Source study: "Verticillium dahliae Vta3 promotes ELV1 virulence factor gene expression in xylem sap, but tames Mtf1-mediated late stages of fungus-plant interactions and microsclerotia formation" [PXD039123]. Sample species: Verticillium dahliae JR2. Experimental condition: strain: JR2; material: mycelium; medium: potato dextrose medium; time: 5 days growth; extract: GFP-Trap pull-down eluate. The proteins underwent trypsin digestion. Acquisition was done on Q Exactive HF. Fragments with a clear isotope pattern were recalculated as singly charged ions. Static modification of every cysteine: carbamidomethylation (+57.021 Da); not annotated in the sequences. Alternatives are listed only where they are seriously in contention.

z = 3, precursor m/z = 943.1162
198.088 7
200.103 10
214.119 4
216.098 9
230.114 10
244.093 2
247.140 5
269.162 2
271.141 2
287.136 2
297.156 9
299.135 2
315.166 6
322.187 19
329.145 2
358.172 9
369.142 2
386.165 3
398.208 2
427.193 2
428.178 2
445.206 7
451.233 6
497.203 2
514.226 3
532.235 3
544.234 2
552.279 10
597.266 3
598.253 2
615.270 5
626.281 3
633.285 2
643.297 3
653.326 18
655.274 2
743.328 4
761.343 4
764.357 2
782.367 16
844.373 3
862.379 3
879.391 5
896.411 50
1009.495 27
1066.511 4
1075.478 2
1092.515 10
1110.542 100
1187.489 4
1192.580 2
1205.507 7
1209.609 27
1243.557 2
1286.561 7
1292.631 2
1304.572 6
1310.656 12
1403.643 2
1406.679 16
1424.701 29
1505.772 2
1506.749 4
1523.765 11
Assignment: SAAQSSTQTNN(+0.98)GGVVNTVTLNETTEFR, probability 0.80; alternatively SAAQSSTQTN(+0.98)NGGVVNTVTLNETTEFR, probability 0.15
The doubt is over which residue is modified.
Source protein: Activator of Hsp90 ATPase AHSA1-like N-terminal domain-containing protein (BJF96_g2998, A0A2J8EUH5)
Precursor neutral mass: 2826.327 Da
Peak annotations, assuming the first: 322.187 = y2, 451.233 = y3, 552.279 = y4, 653.326 = y5, 782.367 = y6, 896.411 = y7, 1009.495 = y8, 1110.542 = y9, 1209.609 = y10, 1310.656 = y11, 1424.701 = y12, 1523.765 = y13, 230.114 = b3, 358.172 = b4, 445.206 = b5, 532.235 = b6, 633.285 = b7, 761.343 = b8, 1205.507 = b13, 1304.572 = b14, 1403.643 = b15, 764.357 = y6-H2O, 879.391 = y7-NH3, 1192.580 = y10-NH3, 1406.679 = y12-H2O, 1505.772 = y13-H2O, 1506.749 = y13-NH3, 427.193 = b5-H2O, 428.178 = b5-NH3, 514.226 = b6-H2O, 615.270 = b7-H2O, 743.328 = b8-H2O, 844.373 = b9-H2O, 1187.489 = b13-H2O, 1286.561 = b14-H2O, 198.088 = int. QS-H2O, 200.103 = int. AQ, 214.119 = int. VN, 216.098 = int. QS, 244.093 = int. NE, 271.141 = int. AAQ, 287.136 = int. AQS, 297.156 = int. VNT-H2O, 315.166 = int. VNT, 329.145 = int. N(+0.98)GGV